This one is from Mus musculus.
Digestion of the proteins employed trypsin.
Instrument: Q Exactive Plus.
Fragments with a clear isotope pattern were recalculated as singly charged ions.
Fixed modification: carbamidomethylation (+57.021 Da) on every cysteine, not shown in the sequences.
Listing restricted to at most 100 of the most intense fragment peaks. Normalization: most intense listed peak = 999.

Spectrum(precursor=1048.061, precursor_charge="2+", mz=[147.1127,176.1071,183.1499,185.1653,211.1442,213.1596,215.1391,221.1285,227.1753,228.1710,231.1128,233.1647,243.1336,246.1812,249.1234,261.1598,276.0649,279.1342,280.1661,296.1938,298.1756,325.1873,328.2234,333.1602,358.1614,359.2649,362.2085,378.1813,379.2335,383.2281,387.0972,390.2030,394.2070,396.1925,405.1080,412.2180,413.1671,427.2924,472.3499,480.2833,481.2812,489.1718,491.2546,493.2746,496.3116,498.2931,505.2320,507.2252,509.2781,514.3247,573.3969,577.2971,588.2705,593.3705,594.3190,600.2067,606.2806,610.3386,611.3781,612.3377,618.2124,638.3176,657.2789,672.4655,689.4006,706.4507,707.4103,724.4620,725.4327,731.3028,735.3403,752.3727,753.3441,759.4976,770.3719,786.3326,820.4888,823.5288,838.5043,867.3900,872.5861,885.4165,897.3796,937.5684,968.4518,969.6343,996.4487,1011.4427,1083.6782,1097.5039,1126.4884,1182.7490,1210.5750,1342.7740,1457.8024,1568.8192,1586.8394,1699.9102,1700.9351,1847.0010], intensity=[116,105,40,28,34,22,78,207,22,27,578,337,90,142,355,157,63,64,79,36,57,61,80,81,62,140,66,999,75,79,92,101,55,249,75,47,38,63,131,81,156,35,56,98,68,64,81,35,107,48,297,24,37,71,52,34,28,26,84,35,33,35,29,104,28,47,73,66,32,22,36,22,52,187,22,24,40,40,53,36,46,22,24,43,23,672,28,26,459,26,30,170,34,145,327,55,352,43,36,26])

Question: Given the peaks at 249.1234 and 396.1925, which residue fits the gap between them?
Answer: The two peaks differ by 147.0691; this matches phenylalanine (F), residue mass 147.0684.

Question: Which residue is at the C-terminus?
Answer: Lysine (K).

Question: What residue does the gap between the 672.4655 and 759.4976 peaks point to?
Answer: Difference 87.0321, in line with serine (S) (residue mass 87.0320).

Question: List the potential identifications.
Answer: FTFIEDCVNPLSVTLLVK - firm, 99%

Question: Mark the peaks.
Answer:
b3-H2O 378.1813
y9 969.6343
b2-H2O 231.1128
y10 1083.6782
b2 249.1234
y14 1586.8394
int. FI-CO 233.1647
y13 1457.8024
y5 573.3969
b3 396.1925
a2 221.1285
y7 759.4976
y11 1182.7490
int. FI 261.1598
a4 481.2812
y12 1342.7740
y2 246.1812
y3 359.2649
y4 472.3499
y1 147.1127
b4 509.2781
y6 672.4655
int. FIE 390.2030
int. EDC-H2O 387.0972
int. IE 243.1336
int. PLSVTL 611.3781
int. FIED 505.2320
int. TLL 328.2234
int. PLS-H2O 280.1661
int. TL 215.1391
int. EDC 405.1080
int. TFI 362.2085
int. PLSVT 498.2931
int. VTLL 427.2924
int. DC 276.0649
int. IED 358.1614
int. NPL 325.1873
int. PLS 298.1756
b6 753.3441
int. NPLS 412.2180
y8 872.5861
int. PL-CO 183.1499
b6-H2O 735.3403
b5 638.3176
int. PL 211.1442
b9 1126.4884
int. LV-CO 185.1653
y2-H2O 228.1710
y16 1847.0010
int. LV 213.1596
int. LL 227.1753

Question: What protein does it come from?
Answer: T-complex protein 1 subunit zeta-2 (Cct6b, Q61390), residues 360 to 377.

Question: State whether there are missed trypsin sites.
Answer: Zero.

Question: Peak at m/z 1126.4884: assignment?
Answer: The identity of the m/z 1126.4884 peak is b9: the first 9 residues (FTFIEDCVN), charge 1+.

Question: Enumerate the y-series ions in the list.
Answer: y1, y2, y3, y4, y5, y6, y7, y8, y9, y10, y11, y12, y13, y14 and y16.